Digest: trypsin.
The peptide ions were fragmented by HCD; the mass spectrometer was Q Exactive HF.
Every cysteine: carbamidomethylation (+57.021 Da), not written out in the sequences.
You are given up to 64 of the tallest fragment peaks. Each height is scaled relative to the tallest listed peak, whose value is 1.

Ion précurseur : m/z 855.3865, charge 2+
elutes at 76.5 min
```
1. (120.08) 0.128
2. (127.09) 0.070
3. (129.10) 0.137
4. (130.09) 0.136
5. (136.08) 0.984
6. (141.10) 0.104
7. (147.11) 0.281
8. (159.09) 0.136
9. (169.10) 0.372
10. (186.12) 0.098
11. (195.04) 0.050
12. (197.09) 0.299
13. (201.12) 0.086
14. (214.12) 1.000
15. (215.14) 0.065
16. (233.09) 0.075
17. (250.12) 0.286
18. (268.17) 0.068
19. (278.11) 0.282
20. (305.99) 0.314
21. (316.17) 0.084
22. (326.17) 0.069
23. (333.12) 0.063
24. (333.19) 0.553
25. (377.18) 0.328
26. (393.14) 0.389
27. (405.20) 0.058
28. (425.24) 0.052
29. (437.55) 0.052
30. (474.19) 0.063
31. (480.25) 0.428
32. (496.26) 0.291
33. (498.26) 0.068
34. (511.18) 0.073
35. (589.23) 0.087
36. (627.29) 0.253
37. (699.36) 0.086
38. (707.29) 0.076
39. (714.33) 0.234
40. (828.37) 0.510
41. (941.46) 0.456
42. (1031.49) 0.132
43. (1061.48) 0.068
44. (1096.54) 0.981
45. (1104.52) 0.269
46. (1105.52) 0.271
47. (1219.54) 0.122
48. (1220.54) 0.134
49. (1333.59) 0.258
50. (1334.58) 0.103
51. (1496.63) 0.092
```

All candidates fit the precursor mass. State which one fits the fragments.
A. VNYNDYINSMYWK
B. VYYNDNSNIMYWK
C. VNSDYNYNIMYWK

(A)

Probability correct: 99%
Peak identities: 147.11 = y1, 333.19 = y2, 496.26 = y3, 627.29 = y4, 714.33 = y5, 828.37 = y6, 941.46 = y7, 1104.52 = y8, 1219.54 = y9, 1333.59 = y10, 214.12 = b2, 377.18 = b3, 129.10 = y1-H2O, 130.09 = y1-NH3, 316.17 = y2-NH3, 197.09 = b2-NH3, 186.12 = a2, 250.12 = NY-CO internal, 278.11 = NY internal, 333.12 = NSM internal, 393.14 = YND internal, 136.08 = Imm-Y, 159.09 = Imm-W, 1105.52 = y8 isotope, 1220.54 = y9 isotope